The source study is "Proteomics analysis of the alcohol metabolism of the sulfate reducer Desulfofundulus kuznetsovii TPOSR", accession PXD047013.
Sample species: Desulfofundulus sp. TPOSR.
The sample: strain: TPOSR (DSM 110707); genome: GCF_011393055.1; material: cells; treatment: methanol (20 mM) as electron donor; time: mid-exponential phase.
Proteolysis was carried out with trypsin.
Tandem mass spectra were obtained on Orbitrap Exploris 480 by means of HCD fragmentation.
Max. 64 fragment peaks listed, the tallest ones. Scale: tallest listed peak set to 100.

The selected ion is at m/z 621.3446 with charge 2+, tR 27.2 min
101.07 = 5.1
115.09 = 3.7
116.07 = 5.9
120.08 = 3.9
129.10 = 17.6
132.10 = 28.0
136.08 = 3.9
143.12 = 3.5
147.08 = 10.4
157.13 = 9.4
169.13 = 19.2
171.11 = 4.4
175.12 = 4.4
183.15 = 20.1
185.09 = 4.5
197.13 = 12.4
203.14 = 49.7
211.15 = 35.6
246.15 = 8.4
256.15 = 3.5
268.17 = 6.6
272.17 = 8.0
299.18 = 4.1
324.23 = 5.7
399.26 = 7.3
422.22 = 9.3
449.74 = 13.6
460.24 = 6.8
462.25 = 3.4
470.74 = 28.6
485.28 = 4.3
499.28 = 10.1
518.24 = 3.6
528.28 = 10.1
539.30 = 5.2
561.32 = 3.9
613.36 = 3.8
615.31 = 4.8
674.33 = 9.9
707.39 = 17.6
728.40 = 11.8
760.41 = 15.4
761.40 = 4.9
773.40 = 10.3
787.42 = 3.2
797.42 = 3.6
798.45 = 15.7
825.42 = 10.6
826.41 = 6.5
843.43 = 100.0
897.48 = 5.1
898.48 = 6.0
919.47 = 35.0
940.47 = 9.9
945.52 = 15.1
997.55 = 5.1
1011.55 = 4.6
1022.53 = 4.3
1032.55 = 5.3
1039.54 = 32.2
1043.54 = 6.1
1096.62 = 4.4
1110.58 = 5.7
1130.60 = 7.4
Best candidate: KVNGESLDPVAL
Estimated probability: 99%
Lower-ranked matches: none
Modified residues: none
Molecular formula: C54H92N14O19
Explained intensity: 54%
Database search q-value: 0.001
Source protein: Argininosuccinate synthase (argG, A0A1M6J1U4)
Protein positions: 228-239
Stretches of unproven order: K1-E5
Ions assigned: 132.10: y1, 143.12: internal VA-CO, 169.13: internal PV-CO, 171.11: internal VA, 197.13: internal PV, 203.14: y2, 211.15: b2-NH3, 268.17: internal PVA, 399.26: y4, 422.22: b8²⁺, 470.74: b9²⁺, 528.28: b5, 615.31: b6, 728.40: b7, 825.42: b8-H2O, 826.41: b8-NH3, 843.43: b8, 940.47: b9, 1011.55: a10, 1022.53: b10-NH3, 1039.54: b10, 1110.58: b11